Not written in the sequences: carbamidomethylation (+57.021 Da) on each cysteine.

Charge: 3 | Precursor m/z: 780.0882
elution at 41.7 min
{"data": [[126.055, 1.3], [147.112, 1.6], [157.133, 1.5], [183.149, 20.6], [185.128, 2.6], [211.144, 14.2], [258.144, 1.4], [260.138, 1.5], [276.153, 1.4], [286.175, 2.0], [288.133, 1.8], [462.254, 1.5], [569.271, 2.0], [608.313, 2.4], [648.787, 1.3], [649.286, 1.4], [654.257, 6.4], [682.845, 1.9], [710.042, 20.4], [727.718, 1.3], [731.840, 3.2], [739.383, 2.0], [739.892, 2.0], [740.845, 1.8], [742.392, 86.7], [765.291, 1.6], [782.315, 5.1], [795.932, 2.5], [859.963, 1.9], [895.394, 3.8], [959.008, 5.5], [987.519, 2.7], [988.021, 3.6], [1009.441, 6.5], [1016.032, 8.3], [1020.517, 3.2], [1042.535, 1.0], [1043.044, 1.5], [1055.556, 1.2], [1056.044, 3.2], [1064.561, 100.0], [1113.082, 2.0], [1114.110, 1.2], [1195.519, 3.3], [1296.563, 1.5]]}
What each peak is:
ion	m/z
y6+	608.313
y10+	1020.517
y13++ +STR	682.845
y14++ +I	739.383
y15++ +I	795.932
y16++ +Q	859.963
y18++ +PT	959.008
y19++ +G	987.519
y20++ +G	1016.032
y21++ +P	1064.561
y21+++	710.042
y22++ +P	1113.082
y22+++	742.392
b2+ +LP	211.144
y5-H2O++	260.138
y21-H2O++	1055.556
y21-NH3++	1056.044
a2+	183.149
y19++ 13C	988.021
Candidate: LPPGGPTQIISTRPSVEAFGGTR
ID confidence: 0.99
Chemical formula: C103H168N30O32; Share of listed intensity explained: 83%; Precursor neutral mass: 2337.243 Da; Order taken from the database: P6-T7, S11-R13, P14-E17, A18-R23

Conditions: Sample: Homo sapiens. Fragmentation: HCD.